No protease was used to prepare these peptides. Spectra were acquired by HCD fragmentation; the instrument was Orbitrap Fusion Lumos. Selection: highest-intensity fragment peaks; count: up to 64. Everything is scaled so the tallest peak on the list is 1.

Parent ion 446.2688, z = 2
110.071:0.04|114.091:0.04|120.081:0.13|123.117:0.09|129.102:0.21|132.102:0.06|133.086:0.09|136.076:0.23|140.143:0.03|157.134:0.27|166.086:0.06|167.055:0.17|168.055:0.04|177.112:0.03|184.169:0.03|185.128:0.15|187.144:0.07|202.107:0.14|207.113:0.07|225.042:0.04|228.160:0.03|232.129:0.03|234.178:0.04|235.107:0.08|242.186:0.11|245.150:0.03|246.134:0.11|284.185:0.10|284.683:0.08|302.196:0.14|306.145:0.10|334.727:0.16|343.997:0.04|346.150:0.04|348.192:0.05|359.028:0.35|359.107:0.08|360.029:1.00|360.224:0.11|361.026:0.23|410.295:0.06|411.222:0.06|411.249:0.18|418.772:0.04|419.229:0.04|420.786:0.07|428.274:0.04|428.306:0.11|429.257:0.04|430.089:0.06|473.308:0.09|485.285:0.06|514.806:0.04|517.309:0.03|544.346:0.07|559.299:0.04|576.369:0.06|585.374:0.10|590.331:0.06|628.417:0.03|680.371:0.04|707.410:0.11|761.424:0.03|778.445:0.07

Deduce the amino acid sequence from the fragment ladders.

Precursor: m/z 446.2688; charge: 2+; neutral mass: 890.523 Da.

Take water plus a proton (19.018) as the start and read the y series from the C-terminus:
y2 232.129: +213.111 = a gap (could be G + R, or N + V, in either order)
y3 360.224: +128.095 = K
y4 473.308: +113.084 = L/I
y5 544.346: +71.038 = A
y6 707.410: +163.064 = Y
y7 778.445: +71.035 = A
Remainder from the last y ion to MH+: 113.09 = L/I

b ions: N-terminus first, starting mass one proton (1.007):
b2 185.128: +184.121 = a gap (could be A + L/I, in either order)
b3 348.192: +163.064 = Y
b4 419.229: +71.037 = A

Putting the steps together: LAYALK<gap 213.111>. This is not a full sequence. Mass does not tell L from I, so L stands for either.

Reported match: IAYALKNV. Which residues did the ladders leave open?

213.111: NV, 213.111 by calculation
Calculated mass 890.523 Da; observed 890.523 Da.

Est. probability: 99%
Fragment matches:
232.129 y2
360.224 y3
473.308 y4
544.346 y5
707.410 y6
778.445 y7
185.128 b2
348.192 b3
419.229 b4
761.424 y7-NH3
157.134 a2
136.076 immonium Y